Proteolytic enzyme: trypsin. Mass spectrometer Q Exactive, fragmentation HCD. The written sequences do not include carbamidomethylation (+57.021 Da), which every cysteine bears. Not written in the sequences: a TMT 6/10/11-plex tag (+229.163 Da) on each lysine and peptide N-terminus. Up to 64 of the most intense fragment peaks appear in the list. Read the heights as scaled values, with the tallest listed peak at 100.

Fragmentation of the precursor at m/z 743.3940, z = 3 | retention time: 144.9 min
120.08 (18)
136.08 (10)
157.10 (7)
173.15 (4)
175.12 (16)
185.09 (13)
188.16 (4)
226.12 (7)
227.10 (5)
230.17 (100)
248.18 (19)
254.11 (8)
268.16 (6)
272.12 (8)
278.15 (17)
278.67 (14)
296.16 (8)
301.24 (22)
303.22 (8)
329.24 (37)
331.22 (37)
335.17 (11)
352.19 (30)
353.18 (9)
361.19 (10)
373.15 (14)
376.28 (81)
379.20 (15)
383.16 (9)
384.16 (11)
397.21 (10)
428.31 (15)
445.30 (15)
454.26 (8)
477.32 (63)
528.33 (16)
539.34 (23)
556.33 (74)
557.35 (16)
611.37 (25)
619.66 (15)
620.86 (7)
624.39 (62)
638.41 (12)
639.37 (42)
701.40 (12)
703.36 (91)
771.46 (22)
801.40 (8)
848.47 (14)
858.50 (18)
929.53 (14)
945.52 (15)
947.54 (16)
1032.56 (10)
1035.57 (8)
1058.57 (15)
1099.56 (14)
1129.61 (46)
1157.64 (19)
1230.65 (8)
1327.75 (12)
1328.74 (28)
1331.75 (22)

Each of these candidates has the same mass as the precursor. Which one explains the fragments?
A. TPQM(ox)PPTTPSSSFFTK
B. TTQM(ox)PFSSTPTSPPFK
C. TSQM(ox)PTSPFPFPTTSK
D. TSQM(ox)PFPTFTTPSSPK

A, which is TPQM(ox)PPTTPSSSFFTK.

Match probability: 99%
Annotated peaks: intact tag = 230.17, b(4) = 703.36, y(1) = 376.28, b(3) = 556.33, y(2) = 477.32, y(3) = 624.39, y(8) = 1129.61, b(4)-64 = 639.37, b(1) = 331.22, y(4) = 771.46, immonium F = 120.08, y(5) = 858.50, internal-PPT-18 = 278.15, a(3) = 528.33, y(6) = 945.52, b(8) = 1099.56, internal-PQM(ox) = 373.15, internal-PS = 185.09, internal-PPTT = 397.21, y(7) = 1032.56, b(8)-64 = 1035.57, internal-PSS-18 = 254.11, internal-PPT = 296.16, y(9) = 1230.65, a(1) = 303.22, internal-PSS = 272.12, internal-PS-28 = 157.10, internal-PQ = 226.12